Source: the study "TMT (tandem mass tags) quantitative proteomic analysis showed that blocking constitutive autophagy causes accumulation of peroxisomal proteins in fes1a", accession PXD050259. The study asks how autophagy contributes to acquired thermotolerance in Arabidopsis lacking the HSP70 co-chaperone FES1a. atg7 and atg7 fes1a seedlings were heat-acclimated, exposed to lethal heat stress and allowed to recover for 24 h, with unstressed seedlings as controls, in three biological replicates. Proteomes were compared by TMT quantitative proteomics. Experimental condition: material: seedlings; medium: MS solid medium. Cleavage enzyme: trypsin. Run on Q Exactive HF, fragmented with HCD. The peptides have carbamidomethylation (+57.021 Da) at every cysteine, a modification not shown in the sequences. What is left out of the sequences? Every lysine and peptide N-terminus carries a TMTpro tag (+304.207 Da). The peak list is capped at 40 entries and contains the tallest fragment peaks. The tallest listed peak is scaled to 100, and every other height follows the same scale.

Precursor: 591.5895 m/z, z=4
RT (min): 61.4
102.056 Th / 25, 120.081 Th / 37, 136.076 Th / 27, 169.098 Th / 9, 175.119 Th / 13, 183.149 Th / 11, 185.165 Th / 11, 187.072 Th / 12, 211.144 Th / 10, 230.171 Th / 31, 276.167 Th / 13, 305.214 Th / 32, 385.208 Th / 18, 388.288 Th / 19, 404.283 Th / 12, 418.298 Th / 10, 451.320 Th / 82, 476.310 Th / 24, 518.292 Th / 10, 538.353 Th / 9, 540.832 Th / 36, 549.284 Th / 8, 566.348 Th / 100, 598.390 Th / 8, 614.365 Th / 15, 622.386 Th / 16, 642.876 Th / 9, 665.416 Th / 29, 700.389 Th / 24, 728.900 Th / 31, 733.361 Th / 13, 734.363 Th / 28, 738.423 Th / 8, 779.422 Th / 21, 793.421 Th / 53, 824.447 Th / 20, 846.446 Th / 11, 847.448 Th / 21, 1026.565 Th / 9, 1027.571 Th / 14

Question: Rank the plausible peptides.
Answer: VKDEFGDGELVDK
Conf.: almost certain, 99%

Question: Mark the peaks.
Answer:
102.06: imm. E
120.08: imm. F
187.07: int. GE
305.21: whole tag
404.28: b1
451.32: y1
476.31: b3(2+)
540.83: b4(2+)
566.35: y2
614.37: b5(2+)
642.88: b6(2+)
665.42: y3
700.39: b7(2+)
728.90: b8(2+)
793.42: b9(2+)
824.45: int. KDEF

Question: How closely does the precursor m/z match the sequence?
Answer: Calculated m/z: 591.5873; error: +3.7 ppm.

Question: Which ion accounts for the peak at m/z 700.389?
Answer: The peak at m/z 700.389 is the ion b7(2+), which here means the first 7 residues (VKDEFGD), charge 2+.